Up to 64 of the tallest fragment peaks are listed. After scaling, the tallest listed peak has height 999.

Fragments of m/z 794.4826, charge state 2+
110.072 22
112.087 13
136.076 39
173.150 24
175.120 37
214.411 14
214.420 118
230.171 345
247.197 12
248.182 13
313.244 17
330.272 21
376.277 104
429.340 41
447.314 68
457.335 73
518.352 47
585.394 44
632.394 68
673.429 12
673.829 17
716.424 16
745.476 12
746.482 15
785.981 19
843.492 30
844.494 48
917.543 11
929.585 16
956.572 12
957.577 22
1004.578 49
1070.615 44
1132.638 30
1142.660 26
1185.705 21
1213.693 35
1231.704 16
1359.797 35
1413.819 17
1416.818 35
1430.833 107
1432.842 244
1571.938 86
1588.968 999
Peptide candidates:
* K(tmt)VQSGNINAAK(tmt) (0.90)
* (tmt)-KVQSGNINAAK(tmt) (0.05)
Modified residues: a TMT 6/10/11-plex tag on K1 and a TMT 6/10/11-plex tag on K11 | Chemical formula: C63[13C]8H124N18[15N]2O20 | Precursor mass error: -0.2 ppm | Matched intensity: 29% | Bonds covered: 7 of 10 | Protein: T-complex protein 1 subunit gamma (CCT3, P49368) | Protein's organism: Homo sapiens
Peak identities (best match):
230.171: whole tag
330.272: a1
376.277: y1
429.340: a2
447.314: y2
457.335: b2
518.352: y3
585.394: b3
632.394: y4
745.476: y5
843.492: b6
956.572: b7
1070.615: b8

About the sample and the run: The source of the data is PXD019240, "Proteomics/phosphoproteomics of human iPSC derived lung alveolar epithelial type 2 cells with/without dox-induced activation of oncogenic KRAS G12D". The origin of the sample is Homo sapiens. Experimental condition: strain: iPSC line with NKX2-1 GFP and SFTPC tdTomato reporters; material: iPSC-derived alveolar epithelial type 2 cells; genotype: doxycycline-inducible KRAS G12D in AAVS1; extract: whole proteome; tmt mix: doxycycline vs vehicle. Protease for the digest: trypsin. These spectra were measured on Q Exactive HF-X. These are deconvoluted peaks, so an ion of higher charge, the precursor included, can appear at its 1+ m/z.